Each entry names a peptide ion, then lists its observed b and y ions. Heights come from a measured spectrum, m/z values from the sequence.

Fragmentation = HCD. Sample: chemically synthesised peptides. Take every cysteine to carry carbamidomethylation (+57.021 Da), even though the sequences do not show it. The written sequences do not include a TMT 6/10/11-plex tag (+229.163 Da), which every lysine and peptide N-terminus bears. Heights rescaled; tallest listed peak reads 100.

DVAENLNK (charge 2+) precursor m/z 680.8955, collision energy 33
345.1971 (100)[b1+]  376.2757 (47)[y1+]
444.2656 (58)[b2+]  490.3187 (49)[y2+]
515.3027 (41)[b3+]  603.4027 (23)[y3+]
644.3453 (49)[b4+]  717.4457 (43)[y4+]
758.3882 (32)[b5+]  846.4882 (26)[y5+]
871.4723 (25)[b6+]  917.5254 (39)[y6+]
985.5152 (15)[b7+]  1016.5938 (32)[y7+]

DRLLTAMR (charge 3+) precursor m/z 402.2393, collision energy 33
175.1190 (82)[y1+]  189.1019 (5)[y3++]
239.6257 (4)[y4++]  251.1528 (54)[b2++]
306.1594 (13)[y2+]  307.6948 (5)[b3++]
345.1971 (29)[b1+]  364.2368 (9)[b4++]
377.1966 (43)[y3+]  414.7607 (22)[b5++]
430.7604 (44)[y7++]  450.2792 (68)[b6++]
478.2442 (100)[y4+]  501.2982 (3)[b2+]
515.7995 (34)[b7++]  591.3283 (36)[y5+]
704.4124 (18)[y6+]  828.5141 (2)[b5+]
899.5512 (6)[b6+]

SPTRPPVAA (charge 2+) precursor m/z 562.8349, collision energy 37
161.0921 (14)[y2+]  260.1605 (1)[y3+]
317.2022 (84)[b1+]  336.2055 (20)[b4++]
357.2133 (10)[y4+]  384.7319 (5)[b5++]
433.2583 (5)[b6++]  454.2660 (100)[y5+]
482.7925 (21)[b7++]  515.3027 (15)[b3+]
518.3110 (37)[b8++]  610.3671 (8)[y6+]
671.4038 (15)[b4+]  711.4148 (3)[y7+]
808.4676 (78)[y8+]

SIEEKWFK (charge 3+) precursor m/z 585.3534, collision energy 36
317.2022 (63)[b1+]  376.2757 (79)[y1+]
430.2863 (29)[b2+]  523.3442 (100)[y2+]
533.8443 (75)[y4++]  559.3289 (53)[b3+]
598.3656 (58)[y5++]  616.3580 (44)[b6++]
662.8869 (45)[y6++]  688.3715 (46)[b4+]
689.8922 (37)[b7++]  709.4235 (64)[y3+]
719.4290 (48)[y7++]  1045.6294 (5)[b5+]
1066.6814 (3)[y4+]  1195.7240 (4)[y5+]
1231.7087 (2)[b6+]  1324.7666 (1)[y6+]
1378.7771 (2)[b7+]

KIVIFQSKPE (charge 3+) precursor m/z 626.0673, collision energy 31
148.0604 (4)[y1+]  245.1132 (48)[y2+]
294.2177 (12)[b1++]  350.7597 (25)[b2++]
400.2939 (100)[b3++]  456.8360 (86)[b4++]
530.3702 (46)[b5++]  594.3995 (59)[b6++]
602.3711 (18)[y3+]  637.9155 (23)[b7++]
689.4031 (37)[y4+]  799.5806 (4)[b3+]
816.5444 (37)[b8++]  817.4617 (14)[y5+]
912.6647 (5)[b4+]  964.5301 (25)[y6+]
1077.6141 (18)[y7+]  1176.6826 (5)[y8+]

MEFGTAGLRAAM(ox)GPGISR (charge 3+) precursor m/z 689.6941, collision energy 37
175.1190 (100)[y1+]  262.1510 (17)[y2+]
265.1583 (5)[y5++]  361.2107 (24)[b1+]
490.2533 (36)[b2+]  529.3093 (19)[y5+]
586.3307 (45)[y6+]  596.8209 (29)[b9++]
632.3395 (7)[b10++]  636.8457 (5)[y13++]
637.3217 (14)[b3+]  667.8580 (12)[b11++]
687.3695 (5)[y14++]  694.3431 (14)[b4+]
715.8802 (2)[y15++]  733.3661 (5)[y7+]
769.8865 (17)[b13++]  789.4145 (7)[y16++]
795.3909 (19)[b5+]  804.4033 (5)[y8+]
846.9236 (19)[b15++]  853.9358 (5)[y17++]
866.4280 (14)[b6+]  875.4404 (10)[y9+]
903.4656 (5)[b16++]  946.9816 (7)[b17++]
1036.5334 (10)[b8+]

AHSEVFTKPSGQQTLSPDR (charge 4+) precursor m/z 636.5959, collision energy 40
175.1190 (64)[y1+]  194.1030 (3)[y3++]
219.6367 (45)[b2++]  263.1528 (35)[b3++]
290.1459 (5)[y2+]  301.2073 (40)[b1+]
327.6741 (100)[b4++]  377.2083 (32)[b5++]
387.1987 (34)[y3+]  438.2662 (56)[b2+]
450.7425 (4)[b6++]  474.2307 (51)[y4+]
501.2663 (3)[b7++]  525.2983 (21)[b3+]
587.3148 (34)[y5+]  654.3409 (58)[b4+]
679.8953 (39)[b8++]  688.3624 (38)[y6+]
753.4092 (26)[b5+]  771.9255 (13)[y12++]
800.4484 (9)[b11++]  816.4210 (14)[y7+]
822.4493 (12)[y13++]  864.4777 (12)[b12++]
895.9836 (13)[y14++]  900.4777 (8)[b6+]
1001.5254 (11)[b7+]  1088.5331 (9)[y10+]
1185.5858 (29)[y11+]

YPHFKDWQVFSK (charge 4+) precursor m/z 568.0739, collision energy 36
305.6917 (4)[y3++]  314.1762 (26)[b3++]
376.2757 (29)[y1+]  377.8954 (14)[b5+++]
387.7104 (4)[b4++]  393.2336 (34)[b1+]
416.2377 (100)[b6+++]  463.3078 (83)[y2+]
478.2641 (27)[b7+++]  490.2863 (11)[b2+]
512.2949 (8)[y6++]  520.9503 (79)[b8+++]
553.9731 (10)[b9+++]  566.3394 (9)[b5++]
610.3762 (97)[y3+]  623.8528 (43)[b6++]
626.3540 (2)[y11+++]  627.3452 (16)[b3+]
709.4446 (41)[y4+]  716.8925 (20)[b7++]
748.4373 (5)[y8++]  780.9218 (27)[b8++]
821.9715 (5)[y9++]  830.4560 (5)[b9++]
837.5032 (9)[y5+]  1023.5825 (3)[y6+]
1138.6094 (2)[y7+]